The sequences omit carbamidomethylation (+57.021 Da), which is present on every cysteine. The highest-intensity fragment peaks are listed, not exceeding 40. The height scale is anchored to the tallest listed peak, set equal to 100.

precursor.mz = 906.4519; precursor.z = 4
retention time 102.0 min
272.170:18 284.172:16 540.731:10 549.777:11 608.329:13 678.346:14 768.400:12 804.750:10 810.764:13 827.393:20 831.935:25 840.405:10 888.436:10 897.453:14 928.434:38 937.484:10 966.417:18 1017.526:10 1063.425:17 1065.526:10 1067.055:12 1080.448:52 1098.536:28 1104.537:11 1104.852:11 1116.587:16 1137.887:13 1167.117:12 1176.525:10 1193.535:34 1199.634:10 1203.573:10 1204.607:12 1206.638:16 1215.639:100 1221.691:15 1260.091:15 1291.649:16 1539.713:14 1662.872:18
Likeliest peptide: EDSKLDYDNIPTVVFSHPPIGTVGLTEDEAVHK (confidence 90%)
Theoretical neutral mass: 3621.7839 Da; Backbone bonds with an ion: 14 of 32; Stretches of unproven order: E1-D8, F15-H17, P18-I20, G21-V23, E27-V31, H32-K33
Annotation: 1215.639 y23^2+ | 1080.448 b9 | 928.434 y8 | 1193.535 b10 | 1098.536 y10 | 831.935 y16^2+ | 827.393 y7 | 1662.872 y16 | 966.417 b8 | 1063.425 b9-NH3 | 284.172 y2 | 1206.638 y23-H2O^2+ | 1291.649 b24^2+ | 1116.587 y21^2+ | 678.346 y13^2+ | 810.764 y23^3+ | 1167.117 y22^2+ | 1204.607 b22-H2O^2+ | 1067.055 y20^2+ | 549.777 y10^2+ | 1176.525 b10-NH3 | 1017.526 y19^2+ | 540.731 b9^2+

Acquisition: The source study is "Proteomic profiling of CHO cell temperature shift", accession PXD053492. Taxonomy: Cricetulus griseus. Sample details: strain: CHO-K1 (monoclonal antibody producing); material: cells; medium: SFM-II; treatment: 37 °C (no shift). The proteins underwent trypsin digestion. Spectra from Orbitrap Eclipse, fragmentation method HCD.